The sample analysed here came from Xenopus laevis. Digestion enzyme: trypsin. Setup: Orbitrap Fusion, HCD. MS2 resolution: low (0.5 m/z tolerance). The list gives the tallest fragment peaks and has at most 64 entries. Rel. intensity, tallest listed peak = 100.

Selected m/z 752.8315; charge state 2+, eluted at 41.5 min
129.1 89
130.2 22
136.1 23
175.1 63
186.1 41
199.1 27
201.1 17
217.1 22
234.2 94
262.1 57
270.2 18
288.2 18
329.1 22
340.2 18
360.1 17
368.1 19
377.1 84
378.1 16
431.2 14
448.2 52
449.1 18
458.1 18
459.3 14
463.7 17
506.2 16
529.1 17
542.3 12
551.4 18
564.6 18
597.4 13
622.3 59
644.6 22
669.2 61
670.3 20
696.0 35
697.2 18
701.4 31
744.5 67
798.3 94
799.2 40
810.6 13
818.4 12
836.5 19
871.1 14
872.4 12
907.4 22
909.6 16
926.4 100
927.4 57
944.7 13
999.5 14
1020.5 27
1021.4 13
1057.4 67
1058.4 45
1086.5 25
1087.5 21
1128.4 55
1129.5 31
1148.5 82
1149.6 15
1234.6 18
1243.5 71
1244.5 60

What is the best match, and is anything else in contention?
NFDAMKEYEAMR (99%)

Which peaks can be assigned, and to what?
mz,ion
175.1,y1
506.2,y4
669.2,y5
798.3,y6
926.4,y7
463.7,y7(2+)
1057.4,y8
1128.4,y9
1243.5,y10
622.3,y10(2+)
696.0,y11(2+)
262.1,b2
448.2,b4
836.5,b7
431.2,b4-NH3
234.2,a2
360.1,b3-NH3 or y3-NH3
377.1,y3 or b3
564.6,y9(2+) or b9(2+)
136.1,imm Y
449.1,b4 M+1
670.3,y5 M+1
799.2,y6 M+1
927.4,y7 M+1
1058.4,y8 M+1
1129.5,y9 M+1
1244.5,y10 M+1

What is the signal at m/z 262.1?
m/z 262.1: b2, the first 2 residues (NF), charge 1+.

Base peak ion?
m/z 926.4 is y7: the last 7 residues (KEYEAMR), charge 1+.

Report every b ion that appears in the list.
b2, b4 and b7.